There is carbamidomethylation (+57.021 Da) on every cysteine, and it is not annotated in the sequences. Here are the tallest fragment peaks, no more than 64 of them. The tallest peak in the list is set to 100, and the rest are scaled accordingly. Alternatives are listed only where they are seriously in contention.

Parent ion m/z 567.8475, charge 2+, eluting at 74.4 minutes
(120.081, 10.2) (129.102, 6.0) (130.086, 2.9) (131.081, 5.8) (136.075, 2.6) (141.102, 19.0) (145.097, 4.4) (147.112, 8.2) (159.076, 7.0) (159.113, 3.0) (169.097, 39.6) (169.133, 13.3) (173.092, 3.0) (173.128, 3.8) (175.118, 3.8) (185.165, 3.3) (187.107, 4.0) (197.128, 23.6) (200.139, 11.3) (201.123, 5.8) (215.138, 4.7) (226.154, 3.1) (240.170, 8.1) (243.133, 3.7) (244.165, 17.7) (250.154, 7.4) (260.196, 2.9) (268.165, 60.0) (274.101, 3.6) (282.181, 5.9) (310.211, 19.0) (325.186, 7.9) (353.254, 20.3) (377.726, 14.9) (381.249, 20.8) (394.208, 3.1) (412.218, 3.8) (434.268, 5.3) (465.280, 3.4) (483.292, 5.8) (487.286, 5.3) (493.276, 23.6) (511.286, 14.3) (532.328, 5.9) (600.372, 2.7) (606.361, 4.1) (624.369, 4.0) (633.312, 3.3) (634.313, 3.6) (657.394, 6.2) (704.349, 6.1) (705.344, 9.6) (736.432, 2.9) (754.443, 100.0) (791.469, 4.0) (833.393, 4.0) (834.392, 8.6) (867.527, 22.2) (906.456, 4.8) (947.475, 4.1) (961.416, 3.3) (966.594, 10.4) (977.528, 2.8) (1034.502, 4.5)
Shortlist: {"APVLPGIGSVPK": "99%"}
Modifications: none
Elemental formula: C53H91N13O14
Calculated mass: 1133.6808 Da
Explained intensity: 72%
Bonds covered: 9 of 11
Observed mass: 1133.680 Da
Assigned peaks: y1 +K (147.112), y2 +P (244.165), y5 +GSV (487.286), y6 +I (600.372), y7 +G (657.394), y8 +P (754.443), y8 2+ (377.726), y9 +L (867.527), y9 2+ (434.268), y10 +V (966.594), y11 2+ +P (532.328), b2 +AP (169.097), b3 +V (268.165), b4 +L (381.249), y1-H2O (129.102), y1-NH3 (130.086), y2-H2O (226.154), y8-H2O (736.432), b3-H2O (250.154), a2 (141.102), a3 (240.170), a4 (353.254), SV-CO internal (159.113), PV-CO internal (169.133), SV internal (187.107), PV internal (197.128), PVL internal (310.211), PGIG internal (325.186), PGIGS internal (412.218), PGIGSV internal (511.286)

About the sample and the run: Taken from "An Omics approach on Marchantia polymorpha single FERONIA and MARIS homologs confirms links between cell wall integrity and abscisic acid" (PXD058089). Taxon: Marchantia polymorpha. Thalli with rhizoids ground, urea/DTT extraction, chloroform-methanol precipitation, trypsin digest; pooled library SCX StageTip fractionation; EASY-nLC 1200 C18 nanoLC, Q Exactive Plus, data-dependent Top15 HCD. Sample conditions: run type: fraction series; material: thallus with rhizoids; pooled conditions: Tak-1, Tak-2, Mpfer-1, Mpmri-1; extract: strong cation exchange fractionation; fraction: SCX fraction 5. Protease: trypsin. Acquisition details: instrument Q Exactive Plus, fragmentation HCD.